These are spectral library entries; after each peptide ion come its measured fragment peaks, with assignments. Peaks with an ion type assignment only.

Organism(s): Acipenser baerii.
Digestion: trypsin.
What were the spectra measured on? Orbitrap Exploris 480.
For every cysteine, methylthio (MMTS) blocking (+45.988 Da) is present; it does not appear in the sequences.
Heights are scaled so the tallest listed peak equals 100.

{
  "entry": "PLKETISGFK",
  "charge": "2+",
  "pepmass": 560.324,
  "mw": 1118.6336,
  "mz_values": [120.08, 129.10, 147.11, 183.15, 211.14, 240.13, 258.15, 294.18, 339.24, 351.20, 438.23, 468.28, 472.28, 551.32, 569.33, 652.37, 763.40, 781.41, 826.47, 891.49, 909.50, 1004.58, 1022.59, 1119.65],
  "intensity_values": [17, 55, 16, 64, 16, 3, 2, 6, 3, 8, 22, 5, 3, 13, 3, 25, 16, 57, 3, 7, 100, 3, 42, 33],
  "annotation": ["imm. F", "y1-H2O", "y1", "a2", "b2", "internal KE-H2O", "internal KE", "y2", "b3", "y3", "y4", "b4", "internal LKET", "y5", "b5", "y6", "y7-H2O", "y7", "b8", "y8-H2O", "y8", "y9-H2O", "y9", "prec"]
}
How sure: 0.99